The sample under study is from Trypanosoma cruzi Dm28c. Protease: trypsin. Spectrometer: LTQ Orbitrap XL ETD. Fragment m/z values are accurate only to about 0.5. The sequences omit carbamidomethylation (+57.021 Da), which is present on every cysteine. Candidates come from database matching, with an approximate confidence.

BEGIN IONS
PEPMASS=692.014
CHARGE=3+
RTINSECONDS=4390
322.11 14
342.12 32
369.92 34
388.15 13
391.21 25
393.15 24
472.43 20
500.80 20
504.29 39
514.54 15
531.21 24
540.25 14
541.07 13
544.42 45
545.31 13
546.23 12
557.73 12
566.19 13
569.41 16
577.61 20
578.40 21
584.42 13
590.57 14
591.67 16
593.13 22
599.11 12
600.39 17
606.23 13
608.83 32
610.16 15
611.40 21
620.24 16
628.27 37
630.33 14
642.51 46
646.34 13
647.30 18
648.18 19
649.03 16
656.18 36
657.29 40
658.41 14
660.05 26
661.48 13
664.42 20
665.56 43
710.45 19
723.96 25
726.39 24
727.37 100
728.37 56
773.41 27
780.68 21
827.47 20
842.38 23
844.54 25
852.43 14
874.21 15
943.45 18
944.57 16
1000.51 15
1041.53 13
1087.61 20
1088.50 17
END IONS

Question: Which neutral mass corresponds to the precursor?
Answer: The value is 2073.020 Da, the product of (m/z − 1.00728) and 3.

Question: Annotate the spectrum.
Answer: y3 391.21; y4 504.29; y8 943.45; y8^2 472.43; y9 1000.51; y9^2 500.80; y10 1087.61; y10^2 544.42; y11^2 608.83; y13^2 723.96; y14^2 780.68; y15^2 844.54; b5 628.27; b6 727.37; b10^2 566.19; b15^2 842.38; b6 isotope 728.37; y10 isotope 1088.50

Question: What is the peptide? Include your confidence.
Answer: SLWQLVMESGPNDIISER, 0.99

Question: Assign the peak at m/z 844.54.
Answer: Peak m/z 844.54 -> y15^2: the last 15 residues (QLVMESGPNDIISER), charge 2+.